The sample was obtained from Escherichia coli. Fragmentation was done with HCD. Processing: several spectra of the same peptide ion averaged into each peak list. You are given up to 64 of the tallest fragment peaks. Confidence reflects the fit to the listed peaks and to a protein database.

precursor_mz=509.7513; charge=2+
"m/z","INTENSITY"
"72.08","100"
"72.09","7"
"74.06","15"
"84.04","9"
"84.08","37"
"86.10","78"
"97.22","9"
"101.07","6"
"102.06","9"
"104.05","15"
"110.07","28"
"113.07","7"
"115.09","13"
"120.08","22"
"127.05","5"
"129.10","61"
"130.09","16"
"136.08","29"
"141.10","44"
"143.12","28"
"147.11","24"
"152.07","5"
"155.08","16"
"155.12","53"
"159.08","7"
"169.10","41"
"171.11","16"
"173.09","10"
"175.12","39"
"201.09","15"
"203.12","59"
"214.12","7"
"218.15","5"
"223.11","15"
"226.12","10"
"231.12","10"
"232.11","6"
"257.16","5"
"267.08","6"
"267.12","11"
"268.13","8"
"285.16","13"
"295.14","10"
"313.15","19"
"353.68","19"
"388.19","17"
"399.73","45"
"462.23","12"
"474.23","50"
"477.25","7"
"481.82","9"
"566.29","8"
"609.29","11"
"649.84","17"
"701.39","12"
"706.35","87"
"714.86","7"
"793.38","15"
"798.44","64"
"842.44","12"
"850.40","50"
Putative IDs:
#1 APGSPFTGER (99%)
Taxon: Escherichia coli | Residues whose order the peaks leave open: T7-E9
Fragment ions: {"y6": 706.35, "y9++": 474.23, "y8": 850.40, "a2": 141.10, "b2": 169.10, "y1": 175.12, "immonium F": 120.08, "b4": 313.15, "y6++": 353.68, "y7-H2O++": 388.19, "y7": 793.38, "immonium T": 74.06, "a4": 285.16, "y4": 462.23, "y5": 609.29, "b3": 226.12, "b4-H2O": 295.14, "immonium E-H2O": 84.04, "immonium E": 102.06}